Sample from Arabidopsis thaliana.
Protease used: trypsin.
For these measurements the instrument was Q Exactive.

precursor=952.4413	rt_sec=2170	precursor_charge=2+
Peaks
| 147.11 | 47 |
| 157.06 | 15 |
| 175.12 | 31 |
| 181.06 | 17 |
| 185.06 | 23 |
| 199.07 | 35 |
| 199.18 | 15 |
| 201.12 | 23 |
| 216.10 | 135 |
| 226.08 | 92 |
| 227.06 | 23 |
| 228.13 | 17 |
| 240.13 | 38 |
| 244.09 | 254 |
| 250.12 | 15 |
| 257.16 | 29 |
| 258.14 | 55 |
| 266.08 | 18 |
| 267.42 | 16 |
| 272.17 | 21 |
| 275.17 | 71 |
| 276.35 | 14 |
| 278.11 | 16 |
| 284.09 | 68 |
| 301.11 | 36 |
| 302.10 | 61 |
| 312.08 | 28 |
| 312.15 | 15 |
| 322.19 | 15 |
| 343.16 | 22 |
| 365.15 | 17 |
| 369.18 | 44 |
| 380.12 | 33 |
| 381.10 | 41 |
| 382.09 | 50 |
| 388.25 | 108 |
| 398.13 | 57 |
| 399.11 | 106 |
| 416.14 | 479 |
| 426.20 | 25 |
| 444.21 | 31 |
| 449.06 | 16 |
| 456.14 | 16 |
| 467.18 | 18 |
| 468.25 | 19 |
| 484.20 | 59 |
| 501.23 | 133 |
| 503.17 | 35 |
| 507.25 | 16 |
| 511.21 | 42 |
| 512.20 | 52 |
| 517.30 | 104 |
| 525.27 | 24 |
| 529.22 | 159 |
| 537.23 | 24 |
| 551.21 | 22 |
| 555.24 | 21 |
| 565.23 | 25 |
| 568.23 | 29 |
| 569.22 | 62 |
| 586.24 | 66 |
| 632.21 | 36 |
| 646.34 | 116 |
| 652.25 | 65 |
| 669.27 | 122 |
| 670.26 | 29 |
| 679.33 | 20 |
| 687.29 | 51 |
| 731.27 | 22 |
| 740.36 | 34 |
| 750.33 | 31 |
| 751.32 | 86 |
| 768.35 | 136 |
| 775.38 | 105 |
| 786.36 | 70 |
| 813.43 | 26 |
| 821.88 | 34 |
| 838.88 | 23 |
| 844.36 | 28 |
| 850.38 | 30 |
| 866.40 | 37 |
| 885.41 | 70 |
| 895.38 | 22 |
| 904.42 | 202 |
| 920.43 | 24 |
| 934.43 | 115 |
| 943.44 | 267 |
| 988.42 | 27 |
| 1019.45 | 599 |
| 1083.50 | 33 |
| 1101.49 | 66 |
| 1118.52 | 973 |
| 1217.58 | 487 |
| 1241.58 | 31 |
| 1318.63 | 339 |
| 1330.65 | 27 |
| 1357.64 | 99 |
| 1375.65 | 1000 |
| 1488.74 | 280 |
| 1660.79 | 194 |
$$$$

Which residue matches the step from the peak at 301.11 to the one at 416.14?
That is a gap of 115.03, so it matches aspartate (D) (residue mass 115.03).

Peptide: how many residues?
Residue count: 17.

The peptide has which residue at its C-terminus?
K = lysine.

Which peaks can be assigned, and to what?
{"147.11": "y1+", "201.12": "int TV", "216.10": "a2+", "226.08": "b2-H2O+", "227.06": "b2-NH3+", "244.09": "b2+", "257.16": "y2-H2O+", "258.14": "y2-NH3+", "275.17": "y2+", "284.09": "b3-NH3+", "301.11": "b3+", "302.10": "int EGD", "343.16": "int GDLG", "388.25": "y3+", "398.13": "b4-H2O+", "399.11": "b4-NH3+", "416.14": "b4+", "501.23": "y8-H2O++", "511.21": "b5-H2O+", "512.20": "b5-NH3+", "517.30": "y4+", "529.22": "b5+", "568.23": "b6-H2O+", "569.22": "b6-NH3+", "586.24": "b6+", "646.34": "y5+", "669.27": "b7-H2O+", "670.26": "b7-NH3+", "679.33": "y12-H2O++", "687.29": "b7+", "768.35": "b8-H2O+", "775.38": "y6+", "786.36": "b8+", "821.88": "y15-H2O++", "904.42": "y7+", "943.44": "precursor-H2O++", "1019.45": "y8+", "1101.49": "y9-NH3+", "1118.52": "y9+", "1217.58": "y10+", "1318.63": "y11+", "1357.64": "y12-H2O+", "1375.65": "y12+", "1488.74": "y13+", "1660.79": "y15+"}

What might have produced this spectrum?
1. NEGDLGTVVDEEEELQK: 0.99

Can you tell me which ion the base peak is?
For m/z 1375.65, the assignment is y12+: the last 12 residues (GTVVDEEEELQK), charge 1+.

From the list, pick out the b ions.
b2, b3, b4, b5, b6, b7 and b8.

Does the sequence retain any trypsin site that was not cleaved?
None were missed.